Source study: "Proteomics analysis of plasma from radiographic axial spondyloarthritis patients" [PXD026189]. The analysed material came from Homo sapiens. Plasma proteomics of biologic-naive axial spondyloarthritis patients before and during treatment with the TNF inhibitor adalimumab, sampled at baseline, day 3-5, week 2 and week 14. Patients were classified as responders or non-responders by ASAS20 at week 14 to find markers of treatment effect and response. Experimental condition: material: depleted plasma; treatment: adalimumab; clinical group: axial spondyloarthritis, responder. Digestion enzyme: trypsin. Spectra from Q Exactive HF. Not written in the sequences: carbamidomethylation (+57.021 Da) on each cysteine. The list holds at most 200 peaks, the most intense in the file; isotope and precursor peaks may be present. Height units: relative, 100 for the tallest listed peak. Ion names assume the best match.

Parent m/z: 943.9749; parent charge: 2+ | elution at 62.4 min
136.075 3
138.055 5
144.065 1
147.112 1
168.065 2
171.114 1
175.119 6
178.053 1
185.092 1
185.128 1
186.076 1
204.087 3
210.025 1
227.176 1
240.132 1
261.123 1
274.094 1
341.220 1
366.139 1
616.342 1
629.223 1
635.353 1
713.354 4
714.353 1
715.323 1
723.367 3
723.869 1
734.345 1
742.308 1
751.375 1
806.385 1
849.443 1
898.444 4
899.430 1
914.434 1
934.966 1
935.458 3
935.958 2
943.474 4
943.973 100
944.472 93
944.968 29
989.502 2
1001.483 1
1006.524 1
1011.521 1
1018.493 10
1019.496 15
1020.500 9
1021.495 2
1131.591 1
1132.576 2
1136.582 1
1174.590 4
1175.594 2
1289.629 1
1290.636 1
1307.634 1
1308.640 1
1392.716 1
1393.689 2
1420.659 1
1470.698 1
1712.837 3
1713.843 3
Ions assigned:
imm. Y	136.075
y1	175.119
b2	185.128
b6	713.354
b6 M+1	714.353
y11^2	723.367
y11^2 M+1	723.869
y6-17	734.345
y6	751.375
y7	898.444
prec-18^2	934.966
prec-17^2	935.458
prec-17^2 M+1	935.958
prec^2	943.973
prec^2 M+1	944.472
prec^2 M+2	944.968
b8	989.502
y8	1011.521
b9	1136.582
y9	1174.590
y9 M+1	1175.594
y10	1289.629
b11-17	1290.636
b11	1307.634
b11 M+1	1308.640
b12	1470.698
b14	1712.837
b14 M+1	1713.843
Proposed peptides:
1. ALQERDYIFGNYIER - near certain, 99%
PTMs: none
Molecular formula: C85H127N23O26
Calculated monoisotopic mass: 1885.9323 Da
Precursor error: +1.6 ppm
Intensity explained: 79%
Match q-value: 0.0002